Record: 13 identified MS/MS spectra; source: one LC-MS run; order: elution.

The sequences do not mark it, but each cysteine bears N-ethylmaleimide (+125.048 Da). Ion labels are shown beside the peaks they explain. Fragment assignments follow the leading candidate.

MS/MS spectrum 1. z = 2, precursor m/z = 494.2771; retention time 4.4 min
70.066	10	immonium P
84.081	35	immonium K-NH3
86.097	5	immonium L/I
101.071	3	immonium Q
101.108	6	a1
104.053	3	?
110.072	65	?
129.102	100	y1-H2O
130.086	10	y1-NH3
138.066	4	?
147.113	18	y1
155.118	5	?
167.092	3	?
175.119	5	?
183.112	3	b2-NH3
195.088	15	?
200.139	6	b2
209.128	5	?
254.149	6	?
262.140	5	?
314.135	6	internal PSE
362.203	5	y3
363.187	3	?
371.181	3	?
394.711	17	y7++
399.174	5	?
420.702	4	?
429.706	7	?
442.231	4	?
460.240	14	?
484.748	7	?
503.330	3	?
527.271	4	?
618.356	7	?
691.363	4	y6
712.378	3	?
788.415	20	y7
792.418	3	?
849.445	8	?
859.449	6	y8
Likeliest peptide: KAPSEISQK, almost certain
Molecular formula: C42H74N12O15
Share of listed intensity explained: 57%
Taxon: Rattus norvegicus
Order not fixed by the main ion series: S4-I6, S7-Q8
Apparently also in the isolation window: HGGFKPTDK (2+), giving 195.088 is b2, 262.140 is y2, 363.187 is y3, 460.240 is y4, 527.271 is b5, 849.445 is y8

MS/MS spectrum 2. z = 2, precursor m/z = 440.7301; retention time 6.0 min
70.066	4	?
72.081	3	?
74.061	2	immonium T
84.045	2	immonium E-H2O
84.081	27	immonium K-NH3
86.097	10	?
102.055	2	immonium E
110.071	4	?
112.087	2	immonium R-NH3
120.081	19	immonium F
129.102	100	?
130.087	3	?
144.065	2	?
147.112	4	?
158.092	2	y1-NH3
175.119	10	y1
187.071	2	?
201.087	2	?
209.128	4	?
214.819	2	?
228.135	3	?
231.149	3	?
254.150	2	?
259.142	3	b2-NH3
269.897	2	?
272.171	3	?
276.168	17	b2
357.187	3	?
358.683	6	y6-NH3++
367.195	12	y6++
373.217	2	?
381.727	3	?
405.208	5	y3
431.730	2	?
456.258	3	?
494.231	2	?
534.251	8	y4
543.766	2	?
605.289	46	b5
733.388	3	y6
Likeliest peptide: FKAEETR, almost certain
Molecular formula: C38H61N11O13
Share of listed intensity explained: 49%
Order not fixed by the main ion series: none

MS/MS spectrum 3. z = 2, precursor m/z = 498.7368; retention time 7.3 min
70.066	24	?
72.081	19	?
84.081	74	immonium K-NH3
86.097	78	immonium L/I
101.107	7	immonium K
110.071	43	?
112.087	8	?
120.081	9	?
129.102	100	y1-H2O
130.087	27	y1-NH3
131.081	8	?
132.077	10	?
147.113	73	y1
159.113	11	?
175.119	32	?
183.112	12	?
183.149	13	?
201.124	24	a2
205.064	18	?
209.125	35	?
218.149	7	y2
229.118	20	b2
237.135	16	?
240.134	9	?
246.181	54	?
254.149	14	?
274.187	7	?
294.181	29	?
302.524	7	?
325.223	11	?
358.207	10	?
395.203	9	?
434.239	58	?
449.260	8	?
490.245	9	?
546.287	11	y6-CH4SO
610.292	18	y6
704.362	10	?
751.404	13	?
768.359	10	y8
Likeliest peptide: LDSASASM(+15.99)AK, highly likely
Molecular formula: C39H69N11O17S
Share of listed intensity explained: 47%
Taxon: Rattus norvegicus
Order not fixed by the main ion series: L1-D2, S3-A4, S5-M8

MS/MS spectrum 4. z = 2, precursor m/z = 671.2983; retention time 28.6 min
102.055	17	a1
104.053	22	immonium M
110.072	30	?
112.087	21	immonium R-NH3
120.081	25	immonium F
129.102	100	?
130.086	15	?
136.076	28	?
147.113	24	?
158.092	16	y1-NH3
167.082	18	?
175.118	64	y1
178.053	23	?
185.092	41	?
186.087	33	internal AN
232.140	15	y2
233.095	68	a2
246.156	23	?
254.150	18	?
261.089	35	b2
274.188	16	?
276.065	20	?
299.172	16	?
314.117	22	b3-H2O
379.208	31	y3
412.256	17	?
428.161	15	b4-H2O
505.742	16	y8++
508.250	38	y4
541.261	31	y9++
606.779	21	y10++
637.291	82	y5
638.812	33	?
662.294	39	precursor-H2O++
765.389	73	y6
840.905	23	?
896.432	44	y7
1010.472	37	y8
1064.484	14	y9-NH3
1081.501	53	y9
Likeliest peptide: EMANMKEEFGR, almost certain
Molecular formula: C55H88N16O19S2
Share of listed intensity explained: 65%
Order not fixed by the main ion series: none

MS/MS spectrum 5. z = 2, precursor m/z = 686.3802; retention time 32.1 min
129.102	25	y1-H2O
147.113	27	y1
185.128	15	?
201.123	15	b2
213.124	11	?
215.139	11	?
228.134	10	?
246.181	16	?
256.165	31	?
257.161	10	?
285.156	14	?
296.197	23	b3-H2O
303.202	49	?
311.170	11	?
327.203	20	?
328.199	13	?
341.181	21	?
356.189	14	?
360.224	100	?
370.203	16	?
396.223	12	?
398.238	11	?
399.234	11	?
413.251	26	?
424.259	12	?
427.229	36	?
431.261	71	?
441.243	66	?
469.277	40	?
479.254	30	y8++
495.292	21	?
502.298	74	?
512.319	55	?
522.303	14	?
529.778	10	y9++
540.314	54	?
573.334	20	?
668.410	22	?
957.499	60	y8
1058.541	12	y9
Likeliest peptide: VTLTPDEEARLK, highly likely
Molecular formula: C59H102N16O21
Share of listed intensity explained: 18%
Order not fixed by the main ion series: V1-T2, P5-L11

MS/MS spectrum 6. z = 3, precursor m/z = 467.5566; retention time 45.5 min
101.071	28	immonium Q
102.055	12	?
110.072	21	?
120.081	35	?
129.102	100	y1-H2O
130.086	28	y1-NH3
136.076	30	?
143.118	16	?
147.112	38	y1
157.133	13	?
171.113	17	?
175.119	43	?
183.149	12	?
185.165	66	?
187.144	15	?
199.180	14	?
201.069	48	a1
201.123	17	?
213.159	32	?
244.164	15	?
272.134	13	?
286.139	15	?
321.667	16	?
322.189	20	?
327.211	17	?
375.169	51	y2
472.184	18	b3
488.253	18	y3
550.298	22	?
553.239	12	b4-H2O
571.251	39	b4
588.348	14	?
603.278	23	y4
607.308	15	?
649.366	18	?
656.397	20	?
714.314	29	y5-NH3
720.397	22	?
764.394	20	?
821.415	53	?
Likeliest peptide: CDKVVQDLCK, almost certain
Molecular formula: C59H97N15O20S2
Share of listed intensity explained: 41%
Taxon: Rattus norvegicus
Order not fixed by the main ion series: C1-K3, V5-Q6

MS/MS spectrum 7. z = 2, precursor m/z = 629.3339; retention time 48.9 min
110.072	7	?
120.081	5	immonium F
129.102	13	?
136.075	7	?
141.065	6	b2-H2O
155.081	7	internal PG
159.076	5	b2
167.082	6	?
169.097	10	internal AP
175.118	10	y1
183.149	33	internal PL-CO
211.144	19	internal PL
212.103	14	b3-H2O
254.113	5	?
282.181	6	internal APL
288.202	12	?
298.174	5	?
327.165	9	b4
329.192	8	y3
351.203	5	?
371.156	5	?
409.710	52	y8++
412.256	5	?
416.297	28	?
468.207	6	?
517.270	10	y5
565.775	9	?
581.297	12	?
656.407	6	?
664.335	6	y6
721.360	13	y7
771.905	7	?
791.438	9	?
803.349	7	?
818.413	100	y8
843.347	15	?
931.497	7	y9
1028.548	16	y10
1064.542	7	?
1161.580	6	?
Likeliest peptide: ASAPLPGFSTPGR, almost certain
Molecular formula: C56H88N16O17
Share of listed intensity explained: 65%
Taxon: Rattus norvegicus
Order not fixed by the main ion series: A1-S2, S9-T10, P11-G12

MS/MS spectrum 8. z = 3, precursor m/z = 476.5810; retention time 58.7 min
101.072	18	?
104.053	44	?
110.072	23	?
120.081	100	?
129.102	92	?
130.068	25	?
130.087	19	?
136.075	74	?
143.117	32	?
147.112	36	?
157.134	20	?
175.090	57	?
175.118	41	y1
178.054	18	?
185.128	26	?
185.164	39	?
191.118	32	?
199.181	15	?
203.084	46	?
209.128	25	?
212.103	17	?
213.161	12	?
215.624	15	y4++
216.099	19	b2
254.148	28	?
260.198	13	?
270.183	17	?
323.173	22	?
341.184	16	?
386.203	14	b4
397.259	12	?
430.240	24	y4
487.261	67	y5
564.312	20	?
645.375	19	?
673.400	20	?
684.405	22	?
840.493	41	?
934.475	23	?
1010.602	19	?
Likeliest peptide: NTGIICTIGPASR, highly likely
Molecular formula: C60H102N18O20S
Share of listed intensity explained: 15%
Order not fixed by the main ion series: N1-T2, G3-I4, I5-I8, P10-S12

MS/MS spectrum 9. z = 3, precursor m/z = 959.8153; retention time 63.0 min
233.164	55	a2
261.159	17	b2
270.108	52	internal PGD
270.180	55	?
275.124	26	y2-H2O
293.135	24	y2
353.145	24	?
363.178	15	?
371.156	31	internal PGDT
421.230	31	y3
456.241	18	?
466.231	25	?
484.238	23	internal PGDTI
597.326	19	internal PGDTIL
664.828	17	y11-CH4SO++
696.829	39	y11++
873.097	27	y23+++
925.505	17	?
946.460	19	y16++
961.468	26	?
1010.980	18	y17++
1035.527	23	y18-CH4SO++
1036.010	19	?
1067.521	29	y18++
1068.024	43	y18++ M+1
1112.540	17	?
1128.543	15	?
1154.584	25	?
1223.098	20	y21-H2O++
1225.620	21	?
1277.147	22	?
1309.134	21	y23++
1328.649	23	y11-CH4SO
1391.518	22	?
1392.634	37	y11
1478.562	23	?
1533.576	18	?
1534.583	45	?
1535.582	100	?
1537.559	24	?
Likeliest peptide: IFPGDTILETGEVIPPM(+15.99)RDFPDKHH, highly likely
Molecular formula: C130H197N33O39S
Share of listed intensity explained: 53%
Taxon: Rattus norvegicus
Order not fixed by the main ion series: I1-F2, P3-I7, T10-I14, P15-D22

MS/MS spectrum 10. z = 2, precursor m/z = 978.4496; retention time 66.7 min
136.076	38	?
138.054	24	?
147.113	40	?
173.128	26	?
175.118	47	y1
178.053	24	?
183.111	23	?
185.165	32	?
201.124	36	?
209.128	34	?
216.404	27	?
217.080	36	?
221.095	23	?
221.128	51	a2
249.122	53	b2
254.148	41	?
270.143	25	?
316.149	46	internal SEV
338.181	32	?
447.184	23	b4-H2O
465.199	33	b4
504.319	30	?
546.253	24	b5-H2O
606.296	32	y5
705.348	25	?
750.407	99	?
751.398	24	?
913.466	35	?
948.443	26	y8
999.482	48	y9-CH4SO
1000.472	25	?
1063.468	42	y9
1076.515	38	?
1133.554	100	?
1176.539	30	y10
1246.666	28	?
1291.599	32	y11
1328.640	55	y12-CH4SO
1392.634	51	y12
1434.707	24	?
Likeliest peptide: TFSEVTDLDNEVNGM(+15.99)LR, highly likely
Molecular formula: C81H130N22O32S
Share of listed intensity explained: 40%
Taxon: Rattus norvegicus
Order not fixed by the main ion series: T1-F2, S3-E4, N10-V12, N13-L16
Apparently also in the isolation window: LSSFSTSLGYYPPIMHR (2+), giving 201.124 is b2, 750.407 is y6, 913.466 is y7, 1133.554 is y9, 1434.707 is y12

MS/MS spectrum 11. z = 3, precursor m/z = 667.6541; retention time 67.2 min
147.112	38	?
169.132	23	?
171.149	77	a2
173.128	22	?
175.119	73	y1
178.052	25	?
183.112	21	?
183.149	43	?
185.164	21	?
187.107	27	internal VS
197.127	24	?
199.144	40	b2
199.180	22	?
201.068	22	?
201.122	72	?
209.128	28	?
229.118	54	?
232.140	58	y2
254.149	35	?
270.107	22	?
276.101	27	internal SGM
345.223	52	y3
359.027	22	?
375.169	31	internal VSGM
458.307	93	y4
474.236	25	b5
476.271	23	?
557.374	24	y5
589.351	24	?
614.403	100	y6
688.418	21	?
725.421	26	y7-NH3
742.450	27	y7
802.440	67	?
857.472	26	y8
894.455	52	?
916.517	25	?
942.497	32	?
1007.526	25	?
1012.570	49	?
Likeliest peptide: VVSGMVNCNDDQGVLLGR, almost certain
Molecular formula: C82H137N25O29S2
Share of listed intensity explained: 46%
Taxon: Rattus norvegicus
Order not fixed by the main ion series: S3-M5, V6-D10

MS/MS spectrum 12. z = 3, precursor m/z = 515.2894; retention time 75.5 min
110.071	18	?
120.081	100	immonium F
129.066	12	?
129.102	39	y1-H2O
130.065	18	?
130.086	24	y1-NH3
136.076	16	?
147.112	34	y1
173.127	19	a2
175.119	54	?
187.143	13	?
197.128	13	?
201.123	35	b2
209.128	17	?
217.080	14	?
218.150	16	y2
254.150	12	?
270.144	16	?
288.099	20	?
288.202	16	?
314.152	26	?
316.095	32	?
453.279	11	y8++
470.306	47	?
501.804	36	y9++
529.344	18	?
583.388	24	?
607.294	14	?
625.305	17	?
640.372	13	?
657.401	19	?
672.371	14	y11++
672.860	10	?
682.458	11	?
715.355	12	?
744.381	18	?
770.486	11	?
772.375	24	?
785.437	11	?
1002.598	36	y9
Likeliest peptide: LSCLPAFKDLIAK, highly likely
Molecular formula: C72H118N16O19S
Share of listed intensity explained: 40%
Order not fixed by the main ion series: L1-S2, C3-L4, A6-I11

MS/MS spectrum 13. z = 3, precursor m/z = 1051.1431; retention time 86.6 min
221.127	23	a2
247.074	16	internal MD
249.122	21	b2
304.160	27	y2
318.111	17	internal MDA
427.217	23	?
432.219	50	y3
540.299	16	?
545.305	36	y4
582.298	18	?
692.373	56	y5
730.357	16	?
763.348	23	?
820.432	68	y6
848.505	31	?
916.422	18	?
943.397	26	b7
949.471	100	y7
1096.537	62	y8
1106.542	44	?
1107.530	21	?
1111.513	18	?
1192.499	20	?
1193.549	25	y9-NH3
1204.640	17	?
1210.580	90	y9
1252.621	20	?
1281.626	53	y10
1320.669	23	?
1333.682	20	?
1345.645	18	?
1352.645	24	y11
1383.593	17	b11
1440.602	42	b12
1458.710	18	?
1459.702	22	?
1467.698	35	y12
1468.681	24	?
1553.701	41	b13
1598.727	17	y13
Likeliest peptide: FTLDCTHPVEDGIMDAANFEQFLQER, almost certain
Molecular formula: C138H203N35O46S2
Share of listed intensity explained: 67%
Taxon: Rattus norvegicus
Order not fixed by the main ion series: F1-T2, L3-H7, P8-D11, E25-R26

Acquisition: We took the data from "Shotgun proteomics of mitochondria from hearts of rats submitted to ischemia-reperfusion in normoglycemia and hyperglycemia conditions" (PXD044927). The specimen is from Rattus norvegicus. Conditions of this sample: material: cardiac mitochondria; treatment: ex vivo ischemia-reperfusion; medium: hyperglycemic Krebs-Henseleit buffer. Protease: trypsin. The mass spectrometer used for acquisition was Q Exactive HF.